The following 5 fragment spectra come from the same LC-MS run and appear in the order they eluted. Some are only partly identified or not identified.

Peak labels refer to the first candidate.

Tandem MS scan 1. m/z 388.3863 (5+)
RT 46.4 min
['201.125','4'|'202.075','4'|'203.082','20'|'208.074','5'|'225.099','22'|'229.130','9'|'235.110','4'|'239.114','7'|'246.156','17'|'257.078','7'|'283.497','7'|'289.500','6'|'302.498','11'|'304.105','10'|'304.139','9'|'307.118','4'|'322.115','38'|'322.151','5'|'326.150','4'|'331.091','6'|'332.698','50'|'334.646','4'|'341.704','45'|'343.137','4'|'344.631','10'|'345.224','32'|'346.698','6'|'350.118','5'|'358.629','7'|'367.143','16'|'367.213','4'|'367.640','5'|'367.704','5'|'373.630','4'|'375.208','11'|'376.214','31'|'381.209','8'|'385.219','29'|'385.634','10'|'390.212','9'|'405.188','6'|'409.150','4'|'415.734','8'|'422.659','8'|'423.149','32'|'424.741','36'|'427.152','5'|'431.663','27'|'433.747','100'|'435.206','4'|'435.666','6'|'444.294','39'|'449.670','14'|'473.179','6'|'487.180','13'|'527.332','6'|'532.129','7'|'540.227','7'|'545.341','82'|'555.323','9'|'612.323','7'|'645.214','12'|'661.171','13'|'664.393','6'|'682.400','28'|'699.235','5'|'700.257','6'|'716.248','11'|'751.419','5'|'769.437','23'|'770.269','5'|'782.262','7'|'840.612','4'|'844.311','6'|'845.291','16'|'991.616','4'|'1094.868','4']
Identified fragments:
| m/z | ion |
|---|---|
| 246.156 | y2 +AR |
| 345.224 | y3 +V |
| 444.294 | y4 +V |
| 545.341 | y5 +T |
| 682.400 | y6 +H |
| 341.704 | y6 2+ |
| 769.437 | y7 +S |
| 385.219 | y7 2+ |
| 433.747 | y8 2+ +P |
| 289.500 | y8 3+ |
| 661.171 | b3 +DC(gsh)H |
| 331.091 | b3 2+ |
| 845.291 | b5 +LA |
| 423.149 | b5 2+ |
| 487.180 | b6 2+ +Q |
| 229.130 | y2-NH3 |
| 527.332 | y5-H2O |
| 664.393 | y6-H2O |
| 332.698 | y6-H2O 2+ |
| 751.419 | y7-H2O |
| 376.214 | y7-H2O 2+ |
| 424.741 | y8-H2O 2+ |
| 201.125 | internal TV |
| 225.099 | internal SH |
| 239.114 | internal HT |
| 304.139 | internal PSH-H2O |
| 322.151 | internal PSH |
Candidate sequences:
  DC(gsh)HLAQVPSHTVVAR	fairly high
Error: +3.5 ppm
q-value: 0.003

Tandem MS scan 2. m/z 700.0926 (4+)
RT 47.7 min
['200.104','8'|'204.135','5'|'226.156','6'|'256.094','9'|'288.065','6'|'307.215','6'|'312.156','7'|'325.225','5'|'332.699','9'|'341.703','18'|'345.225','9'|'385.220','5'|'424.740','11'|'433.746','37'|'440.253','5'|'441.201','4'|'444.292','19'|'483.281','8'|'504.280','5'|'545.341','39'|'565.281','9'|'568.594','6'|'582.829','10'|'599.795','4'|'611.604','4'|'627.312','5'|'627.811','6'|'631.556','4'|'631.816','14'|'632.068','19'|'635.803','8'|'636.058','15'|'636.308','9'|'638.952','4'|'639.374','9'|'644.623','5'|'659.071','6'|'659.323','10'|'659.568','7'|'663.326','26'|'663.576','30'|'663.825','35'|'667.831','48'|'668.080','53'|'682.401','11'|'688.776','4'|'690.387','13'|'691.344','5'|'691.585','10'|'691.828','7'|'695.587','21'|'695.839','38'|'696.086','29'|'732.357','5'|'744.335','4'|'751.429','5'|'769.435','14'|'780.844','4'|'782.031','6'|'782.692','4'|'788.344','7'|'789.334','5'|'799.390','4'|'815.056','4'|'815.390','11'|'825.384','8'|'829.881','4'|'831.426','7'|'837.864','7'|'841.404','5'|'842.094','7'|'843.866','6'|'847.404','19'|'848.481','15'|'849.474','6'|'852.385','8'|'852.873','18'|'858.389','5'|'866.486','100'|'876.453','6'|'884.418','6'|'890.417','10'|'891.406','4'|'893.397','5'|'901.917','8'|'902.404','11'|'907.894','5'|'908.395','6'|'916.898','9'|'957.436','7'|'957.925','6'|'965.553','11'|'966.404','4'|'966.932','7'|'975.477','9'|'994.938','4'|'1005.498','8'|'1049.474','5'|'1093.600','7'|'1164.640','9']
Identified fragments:
| m/z | ion |
|---|---|
| 345.225 | y3 +VAR |
| 444.292 | y4 +V |
| 545.341 | y5 +T |
| 682.401 | y6 +H |
| 341.703 | y6 2+ |
| 769.435 | y7 +S |
| 385.220 | y7 2+ |
| 866.486 | y8 +P |
| 433.746 | y8 2+ |
| 965.553 | y9 +V |
| 483.281 | y9 2+ |
| 1164.640 | y11 +AQ |
| 582.829 | y11 2+ |
| 639.374 | y12 2+ +L |
| 890.417 | y21 3+ |
| 226.156 | b2 +KP |
| 325.225 | b3 +V |
| 440.253 | b4 +D |
| 732.357 | b6 +EY |
| 975.477 | b8 +KD |
| 852.873 | b12 2+ |
| 916.898 | b13 2+ +Q |
| 611.604 | b13 3+ |
| 644.623 | b14 3+ +V |
| 332.699 | y6-H2O 2+ |
| 751.429 | y7-H2O |
| 848.481 | y8-H2O |
| 424.740 | y8-H2O 2+ |
| 307.215 | b3-H2O |
| 843.866 | b12-H2O 2+ |
| 907.894 | b13-H2O 2+ |
| 908.395 | b13-NH3 2+ |
| 957.436 | b14-H2O 2+ |
| 957.925 | b14-NH3 2+ |
| 1049.474 | b16-H2O 2+ |
| 695.587 | precursor-H2O 4+ |
| 695.839 | precursor-NH3 4+ |
| 200.104 | internal AQ |
| 312.156 | internal PVD |
| 441.201 | internal PVDE |
| 696.086 | precursor-NH3 4+ isotope |
Candidate sequences:
  KPVDEYKDC(gsh)HLAQVPSHTVVAR	fairly high
Error: +3.2 ppm
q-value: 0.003

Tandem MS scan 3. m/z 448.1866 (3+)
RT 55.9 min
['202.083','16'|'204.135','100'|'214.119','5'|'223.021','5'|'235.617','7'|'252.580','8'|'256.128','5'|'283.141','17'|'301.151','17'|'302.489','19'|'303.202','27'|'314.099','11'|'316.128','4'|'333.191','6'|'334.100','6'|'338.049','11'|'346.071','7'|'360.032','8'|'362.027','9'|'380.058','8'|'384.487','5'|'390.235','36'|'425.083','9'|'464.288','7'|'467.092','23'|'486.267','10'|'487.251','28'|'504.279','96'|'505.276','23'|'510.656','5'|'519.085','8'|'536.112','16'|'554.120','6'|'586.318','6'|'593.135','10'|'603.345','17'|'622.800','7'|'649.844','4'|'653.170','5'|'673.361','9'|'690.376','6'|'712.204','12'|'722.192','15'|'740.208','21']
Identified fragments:
| m/z | ion |
|---|---|
| 204.135 | y2 +GK |
| 303.202 | y3 +V |
| 390.235 | y4 +S |
| 504.279 | y5 +N |
| 603.345 | y6 +V |
| 690.376 | y7 +S |
| 338.049 | b2 +C(cys)D |
| 467.092 | b3 +E |
| 653.170 | b4 +W |
| 740.208 | b5 +S |
| 486.267 | y5-H2O |
| 487.251 | y5-NH3 |
| 586.318 | y6-NH3 |
| 673.361 | y7-NH3 |
| 722.192 | b5-H2O |
| 712.204 | a5 |
| 202.083 | internal NS |
| 214.119 | internal VN |
| 283.141 | internal SVN-H2O |
| 301.151 | internal SVN |
| 316.128 | internal EW |
Candidate sequences:
  C(cys)DEWSVNSVGK	fairly high
Error: +3.7 ppm
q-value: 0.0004

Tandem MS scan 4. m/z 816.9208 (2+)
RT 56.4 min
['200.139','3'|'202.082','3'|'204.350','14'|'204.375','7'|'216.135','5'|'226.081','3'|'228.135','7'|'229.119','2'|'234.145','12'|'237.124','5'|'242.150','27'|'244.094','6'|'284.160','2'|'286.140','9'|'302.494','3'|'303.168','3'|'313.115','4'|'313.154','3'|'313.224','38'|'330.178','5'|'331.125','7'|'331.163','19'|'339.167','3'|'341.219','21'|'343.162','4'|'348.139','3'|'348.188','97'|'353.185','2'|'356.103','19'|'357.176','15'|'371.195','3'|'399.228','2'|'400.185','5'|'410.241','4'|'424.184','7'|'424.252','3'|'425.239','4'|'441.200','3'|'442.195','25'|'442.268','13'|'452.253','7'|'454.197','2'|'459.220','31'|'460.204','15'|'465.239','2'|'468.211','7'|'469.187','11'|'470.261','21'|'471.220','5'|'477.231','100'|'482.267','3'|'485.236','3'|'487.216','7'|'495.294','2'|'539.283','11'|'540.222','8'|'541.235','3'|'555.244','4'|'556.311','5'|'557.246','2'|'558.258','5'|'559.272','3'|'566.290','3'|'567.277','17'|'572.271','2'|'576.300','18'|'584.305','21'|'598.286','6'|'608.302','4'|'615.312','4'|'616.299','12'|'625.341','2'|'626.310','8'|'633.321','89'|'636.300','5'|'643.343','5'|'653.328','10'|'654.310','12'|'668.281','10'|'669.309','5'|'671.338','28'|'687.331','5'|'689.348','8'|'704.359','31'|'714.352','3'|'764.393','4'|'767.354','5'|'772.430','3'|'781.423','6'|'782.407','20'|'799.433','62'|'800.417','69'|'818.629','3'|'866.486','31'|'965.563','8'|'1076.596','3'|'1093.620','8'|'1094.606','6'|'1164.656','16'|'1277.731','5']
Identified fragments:
| m/z | ion |
|---|---|
| 866.486 | y8 |
| 965.563 | y9 +V |
| 1093.620 | y10 +Q |
| 1164.656 | y11 +A |
| 1277.731 | y12 +L |
| 356.103 | b3 +DCH |
| 469.187 | b4 +L |
| 540.222 | b5 +A |
| 668.281 | b6 +Q |
| 767.354 | b7 +V |
| 425.239 | y8-NH3 2+ |
| 1076.596 | y10-NH3 |
| 424.184 | b8-NH3 2+ |
| 636.300 | b12-NH3 2+ |
Candidate sequences:
  DCHLAQVPSHTVVAR	low

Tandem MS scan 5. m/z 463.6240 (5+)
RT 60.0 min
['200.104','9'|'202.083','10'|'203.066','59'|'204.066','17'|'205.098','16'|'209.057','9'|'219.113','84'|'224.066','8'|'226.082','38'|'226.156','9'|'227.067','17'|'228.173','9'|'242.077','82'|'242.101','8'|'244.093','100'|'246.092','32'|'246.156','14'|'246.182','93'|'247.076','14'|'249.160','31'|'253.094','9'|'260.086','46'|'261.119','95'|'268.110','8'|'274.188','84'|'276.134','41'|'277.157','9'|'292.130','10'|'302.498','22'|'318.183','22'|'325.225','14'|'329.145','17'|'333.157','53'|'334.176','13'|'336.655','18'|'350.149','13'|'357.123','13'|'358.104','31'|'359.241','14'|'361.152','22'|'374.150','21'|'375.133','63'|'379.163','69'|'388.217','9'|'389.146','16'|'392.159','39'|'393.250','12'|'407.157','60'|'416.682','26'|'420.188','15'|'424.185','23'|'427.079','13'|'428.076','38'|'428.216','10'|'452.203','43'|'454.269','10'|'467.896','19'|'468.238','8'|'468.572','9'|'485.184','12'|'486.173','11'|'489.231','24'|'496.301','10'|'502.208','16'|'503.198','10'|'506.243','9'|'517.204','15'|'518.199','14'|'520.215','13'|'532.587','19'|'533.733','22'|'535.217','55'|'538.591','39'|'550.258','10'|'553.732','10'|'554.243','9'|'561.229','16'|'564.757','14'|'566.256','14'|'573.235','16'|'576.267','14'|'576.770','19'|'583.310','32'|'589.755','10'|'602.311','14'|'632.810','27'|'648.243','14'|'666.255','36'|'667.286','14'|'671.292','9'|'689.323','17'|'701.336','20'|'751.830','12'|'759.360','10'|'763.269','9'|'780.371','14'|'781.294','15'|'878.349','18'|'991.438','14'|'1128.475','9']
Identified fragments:
| m/z | ion |
|---|---|
| 274.188 | y2 +VR |
| 576.267 | y9 2+ |
| 467.896 | y11 3+ +HL |
| 506.243 | y12 3+ +D |
| 538.591 | y13 3+ +P |
| 200.104 | b2 +QA |
| 329.145 | b3 +E |
| 428.216 | b4 +V |
| 701.336 | b7 +SSV |
| 632.810 | b12 2+ |
| 576.770 | y9 2+ isotope |
Candidate sequences:
  QAEVSSVPDHLTSC(cys)VRPDVR	very low

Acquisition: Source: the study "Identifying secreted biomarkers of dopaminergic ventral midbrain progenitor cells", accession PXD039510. The analysed material came from Homo sapiens. Secreted proteins from human embryonic stem cell-derived caudal (dopaminergic) and rostral ventral midbrain progenitor cultures were compared by shotgun proteomics to find supernatant biomarkers for quality control of cell therapy products for Parkinson's disease. The two variants differ only by FGF8b addition at day 9 for the caudal condition; global supernatant and extracellular-vesicle enriched fractions were analysed. Digestion enzyme: trypsin. The experiment used HCD for fragmentation.